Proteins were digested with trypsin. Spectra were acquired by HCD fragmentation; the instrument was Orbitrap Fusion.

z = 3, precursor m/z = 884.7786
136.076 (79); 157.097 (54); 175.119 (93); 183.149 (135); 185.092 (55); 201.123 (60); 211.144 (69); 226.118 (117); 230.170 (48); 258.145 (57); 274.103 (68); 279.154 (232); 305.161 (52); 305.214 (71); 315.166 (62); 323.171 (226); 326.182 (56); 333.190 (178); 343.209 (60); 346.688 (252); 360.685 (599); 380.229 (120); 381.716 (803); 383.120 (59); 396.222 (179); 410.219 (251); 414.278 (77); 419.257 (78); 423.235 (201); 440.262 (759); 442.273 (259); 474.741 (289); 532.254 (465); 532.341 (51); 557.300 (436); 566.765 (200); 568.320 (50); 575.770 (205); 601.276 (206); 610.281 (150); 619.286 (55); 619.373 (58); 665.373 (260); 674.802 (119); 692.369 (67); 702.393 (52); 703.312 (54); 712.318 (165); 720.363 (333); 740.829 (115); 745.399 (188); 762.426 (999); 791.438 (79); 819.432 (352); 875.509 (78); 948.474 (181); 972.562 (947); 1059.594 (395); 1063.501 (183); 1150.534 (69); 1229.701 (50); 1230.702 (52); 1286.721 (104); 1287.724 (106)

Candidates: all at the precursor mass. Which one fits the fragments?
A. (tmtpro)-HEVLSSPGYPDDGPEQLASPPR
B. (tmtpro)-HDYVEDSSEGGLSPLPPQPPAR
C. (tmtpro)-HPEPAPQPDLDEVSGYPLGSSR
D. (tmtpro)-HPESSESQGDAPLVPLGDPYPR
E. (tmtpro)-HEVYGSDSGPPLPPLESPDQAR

(B)
Compare the matched b and y ions: 3 for A, 29 for B, 2 for C, 2 for D and 2 for E.

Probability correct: 99%
Peak identities: y(7) at 762.43 | y(9) at 972.56 | y(7)++ at 381.72 | y(4) at 440.26 | b(3)++ at 360.69 | b(6)++ at 532.25 | b(2) at 557.30 | y(10) at 1059.59 | b(4) at 819.43 | b(3) at 720.36 | b(5)++ at 474.74 | y(6) at 665.37 | b(1) at 442.27 | b(4)++ at 410.22 | b(2)++ at 279.15 | internal PPQ at 323.17 | b(7)++ at 575.77 | y(4)-NH3 at 423.24 | b(7)-H2O++ at 566.77 | y(7)-NH3 at 745.40 | b(6) at 1063.50 | b(5) at 948.47 | y(6)++ at 333.19 | b(10)++ at 712.32 | b(8)-H2O++ at 610.28 | internal PL-CO at 183.15 | b(9)-H2O++ at 674.80 | internal PQ at 226.12 | b(11)++ at 740.83 | y(13) isotope at 1287.72 | y(13) at 1286.72 | y(1) at 175.12 | imm. Y at 136.08 | a(4) at 791.44 | y(8) at 875.51 | a(1) at 414.28 | tag ion at 305.21 | internal PL at 211.14 | b(7) at 1150.53 | internal SEG at 274.10 | a(3) at 692.37 | internal GGLS at 315.17 | y(3) at 343.21 | internal LS at 201.12 | internal GLS at 258.15 | y(3)-NH3 at 326.18 | internal SP at 185.09 | b(8)++ at 619.29 | b(10)-H2O++ at 703.31 | internal SP-CO at 157.10 | y(12) isotope at 1230.70 | y(5) at 568.32 | y(12) at 1229.70